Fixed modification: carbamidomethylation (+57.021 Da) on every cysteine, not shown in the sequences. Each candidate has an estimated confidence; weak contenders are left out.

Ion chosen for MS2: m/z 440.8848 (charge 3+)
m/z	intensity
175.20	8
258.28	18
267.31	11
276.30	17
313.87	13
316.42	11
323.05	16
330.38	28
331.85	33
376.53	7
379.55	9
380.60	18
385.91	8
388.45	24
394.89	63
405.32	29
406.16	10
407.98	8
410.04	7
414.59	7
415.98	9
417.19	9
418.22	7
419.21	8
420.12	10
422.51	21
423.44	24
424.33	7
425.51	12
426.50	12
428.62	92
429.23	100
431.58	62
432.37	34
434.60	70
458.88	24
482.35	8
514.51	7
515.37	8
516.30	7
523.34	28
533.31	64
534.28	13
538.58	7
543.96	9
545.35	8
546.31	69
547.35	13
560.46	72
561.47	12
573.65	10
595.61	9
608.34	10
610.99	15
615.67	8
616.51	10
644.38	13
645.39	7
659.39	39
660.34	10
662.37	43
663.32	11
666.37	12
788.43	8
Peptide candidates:
1. DKSSGAIEQETR	0.99
Molecular formula: C52H89N17O23
Theoretical neutral mass: 1319.6317 Da
Precursor error: +0.6 ppm
Explained intensity: 42%
Cleavages seen: 6 of 11
Fragment ions: 175.20 = y1 | 267.31 = y4++ | 276.30 = y2 | 330.38 = b7++ | 331.85 = y5++ | 385.91 = b8-H2O++ | 388.45 = y6++ | 394.89 = b8++ | 405.32 = y3 | 406.16 = y3 isotope | 458.88 = b9++ | 515.37 = y4-H2O | 523.34 = b10++ | 533.31 = y4 | 534.28 = y4 isotope | 546.31 = b6 | 547.35 = b6 isotope | 644.38 = y5-H2O | 659.39 = b7 | 660.34 = b7 isotope | 662.37 = y5 | 663.32 = y5 isotope | 788.43 = b8

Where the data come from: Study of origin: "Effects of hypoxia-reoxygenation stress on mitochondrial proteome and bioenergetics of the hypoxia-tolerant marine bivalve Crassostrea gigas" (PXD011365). The sample was prepared from Magallana gigas. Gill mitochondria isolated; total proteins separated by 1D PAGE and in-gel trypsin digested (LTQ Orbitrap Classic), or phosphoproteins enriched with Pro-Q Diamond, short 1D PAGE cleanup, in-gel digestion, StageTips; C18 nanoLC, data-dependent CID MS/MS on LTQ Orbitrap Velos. Digestion of the proteins employed trypsin. Low-resolution MS/MS; allow 0.5 m/z on fragment masses.